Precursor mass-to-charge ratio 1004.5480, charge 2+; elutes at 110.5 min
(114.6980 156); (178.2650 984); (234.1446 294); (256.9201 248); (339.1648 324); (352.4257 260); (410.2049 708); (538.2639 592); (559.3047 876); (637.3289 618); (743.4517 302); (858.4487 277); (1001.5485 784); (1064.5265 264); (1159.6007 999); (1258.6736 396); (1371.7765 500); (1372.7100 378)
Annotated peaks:
339.1648 b3
410.2049 b4
538.2639 b5
637.3289 b6
1001.5485 y9
1159.6007 y11
1258.6736 y12
1371.7765 y13
Likeliest peptide: [Gln->pyro-Glu]-QINAQVIVGTPGTVLDLMR (90%)
PTMs: cyclisation to pyroglutamate on the N-terminus
Precursor error: -0.4 ppm
Matched intensity: 55%
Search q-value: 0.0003
Residues whose order the peaks leave open: Q1-N3, G9-T10, P11-R19

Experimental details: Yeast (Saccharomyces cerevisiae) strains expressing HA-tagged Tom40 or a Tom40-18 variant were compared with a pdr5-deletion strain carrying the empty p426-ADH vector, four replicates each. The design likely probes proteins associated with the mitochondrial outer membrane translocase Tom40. The sample: organism: Saccharomyces cerevisiae. enzyme=trypsin. Fragmented using HCD.